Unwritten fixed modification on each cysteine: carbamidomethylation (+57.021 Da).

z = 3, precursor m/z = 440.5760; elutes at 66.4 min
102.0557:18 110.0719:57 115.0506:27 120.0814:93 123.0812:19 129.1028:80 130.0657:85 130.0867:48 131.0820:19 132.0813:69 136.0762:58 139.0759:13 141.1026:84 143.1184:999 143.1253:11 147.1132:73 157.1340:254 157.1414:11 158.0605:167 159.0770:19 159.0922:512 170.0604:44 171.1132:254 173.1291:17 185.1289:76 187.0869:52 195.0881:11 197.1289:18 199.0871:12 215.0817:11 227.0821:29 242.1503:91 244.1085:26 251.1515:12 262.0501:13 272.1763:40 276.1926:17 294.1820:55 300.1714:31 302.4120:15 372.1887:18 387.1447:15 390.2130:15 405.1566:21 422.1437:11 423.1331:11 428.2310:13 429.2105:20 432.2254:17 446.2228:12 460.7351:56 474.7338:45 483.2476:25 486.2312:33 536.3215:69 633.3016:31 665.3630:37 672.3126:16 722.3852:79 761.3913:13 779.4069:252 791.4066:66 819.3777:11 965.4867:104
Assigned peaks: 147.1132 -> y1 | 294.1820 -> y2 | 536.3215 -> y3 | 665.3630 -> y4 | 722.3852 -> y5 | 779.4069 -> y6 | 965.4867 -> y7 | 483.2476 -> y7²⁺ | 171.1132 -> b2 | 242.1503 -> b3 | 129.1028 -> y1-H2O | 130.0867 -> y1-NH3 | 761.3913 -> y6-H2O | 474.7338 -> y7-NH3²⁺ | 143.1184 -> a2 | 115.0506 -> internal-GG | 157.1340 -> internal-IA-CO | 185.1289 -> internal-IA | 244.1085 -> internal-WG | 272.1763 -> internal-LW-CO | 300.1714 -> internal-LW | 372.1887 -> internal-EK(gg) | 390.2130 -> internal-K(gg)F | 428.2310 -> internal-ALWG | 429.2105 -> internal-GEK(gg) | 486.2312 -> internal-GGEK(gg) | 102.0557 -> imm. E | 120.0814 -> imm. F | 159.0922 -> imm. W
Possible sequences: {"GIALWGGEK(gg)FK": 0.99}
Theoretical neutral mass: 1318.7034 Da
Precursor error: +2.1 ppm
Share of listed intensity explained: 75%
Backbone bonds with an ion: 9 of 10
Taxon: Homo sapiens
Observed mass: 1318.706 Da
Order taken from the database: G1-I2

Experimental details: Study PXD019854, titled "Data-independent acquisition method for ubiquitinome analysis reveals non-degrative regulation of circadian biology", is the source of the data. The biological source of the sample is Homo sapiens. Experimental condition: strain: U2OS; material: cells; treatment: MG132 (proteasome inhibitor); dose: 10 µM; time: 4 h; medium: DMEM with 10% fetal bovine serum; extract: diGly (K-ε-GG) antibody enrichment; fraction: pool P2. The sample was digested using trypsin. The mass spectrometer used was Q Exactive, with HCD as the fragmentation method.